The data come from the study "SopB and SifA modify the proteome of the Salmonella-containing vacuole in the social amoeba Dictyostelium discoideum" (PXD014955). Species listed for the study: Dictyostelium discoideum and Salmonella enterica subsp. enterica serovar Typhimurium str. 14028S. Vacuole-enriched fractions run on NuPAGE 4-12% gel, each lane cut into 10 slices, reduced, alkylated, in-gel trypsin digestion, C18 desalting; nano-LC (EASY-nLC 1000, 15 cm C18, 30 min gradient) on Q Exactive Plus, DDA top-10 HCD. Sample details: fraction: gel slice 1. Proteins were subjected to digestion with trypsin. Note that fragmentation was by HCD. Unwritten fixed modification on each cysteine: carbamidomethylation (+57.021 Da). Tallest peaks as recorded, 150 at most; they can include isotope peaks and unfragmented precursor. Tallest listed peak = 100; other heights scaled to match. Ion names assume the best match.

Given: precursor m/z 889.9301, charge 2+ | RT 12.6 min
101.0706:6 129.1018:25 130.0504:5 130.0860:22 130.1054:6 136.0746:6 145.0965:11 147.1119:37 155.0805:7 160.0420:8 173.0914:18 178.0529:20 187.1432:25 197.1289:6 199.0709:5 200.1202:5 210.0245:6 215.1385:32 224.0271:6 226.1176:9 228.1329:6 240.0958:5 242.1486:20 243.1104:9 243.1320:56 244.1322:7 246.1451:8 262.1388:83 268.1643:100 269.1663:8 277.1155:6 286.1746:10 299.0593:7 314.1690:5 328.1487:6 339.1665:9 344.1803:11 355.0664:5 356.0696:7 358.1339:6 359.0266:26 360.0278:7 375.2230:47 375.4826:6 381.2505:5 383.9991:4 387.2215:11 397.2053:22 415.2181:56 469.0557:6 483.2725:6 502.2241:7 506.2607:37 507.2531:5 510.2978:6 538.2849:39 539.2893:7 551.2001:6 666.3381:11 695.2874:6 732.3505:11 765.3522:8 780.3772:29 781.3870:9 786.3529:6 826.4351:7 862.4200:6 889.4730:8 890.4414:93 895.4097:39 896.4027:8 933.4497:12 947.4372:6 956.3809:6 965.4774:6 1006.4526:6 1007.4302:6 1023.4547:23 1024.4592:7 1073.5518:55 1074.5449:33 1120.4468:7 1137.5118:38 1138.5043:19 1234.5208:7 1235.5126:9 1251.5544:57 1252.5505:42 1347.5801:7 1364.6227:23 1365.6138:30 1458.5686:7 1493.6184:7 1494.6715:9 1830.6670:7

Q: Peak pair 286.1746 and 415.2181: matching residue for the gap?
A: Taking the difference yields 129.0435, in agreement with glutamate (E), residue mass 129.0426.

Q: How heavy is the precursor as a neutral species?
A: 1777.846 Da, where the mass equals 2 times (m/z − 1.00728).

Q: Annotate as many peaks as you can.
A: 147.1119 y1, 262.1388 y2, 375.2230 y3, 538.2849 y4, 666.3381 y5, 780.3772 y6, 895.4097 y7, 1137.5118 y9, 1251.5544 y10, 173.0914 b2, 286.1746 b3, 415.2181 b4, 129.1018 y1-18, 130.0860 y1-17, 1006.4526 y8-17, 1234.5208 y10-17, 155.0805 b2-18, 268.1643 b3-18, 397.2053 b4-18, 145.0965 a2, 387.2215 a4, 187.1432 int. TI-28, 197.1289 int. TI-18, 215.1385 int. TI, 228.1329 int. LN, 243.1320 int. IE, 344.1803 int. TIE, 358.1339 int. NQD, 101.0706 Q immonium, 136.0746 Y immonium, 130.1054 y1-18+i, 269.1663 b3-18+i, 539.2893 y4+i, 781.3870 y6+i, 1252.5505 y10+i

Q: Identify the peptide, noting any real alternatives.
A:
* ATIELNNQDNQYLDK (prob. 99%)

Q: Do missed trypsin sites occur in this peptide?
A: Zero missed sites.

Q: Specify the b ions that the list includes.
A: b2, b3 and b4.

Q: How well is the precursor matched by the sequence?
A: Against the calculated m/z of 889.9314, the error is -1.5 ppm.

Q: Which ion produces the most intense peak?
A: At m/z 268.1643 the ion is b3-18, which denotes the first 3 residues (ATI), charge 1+ after loss of water.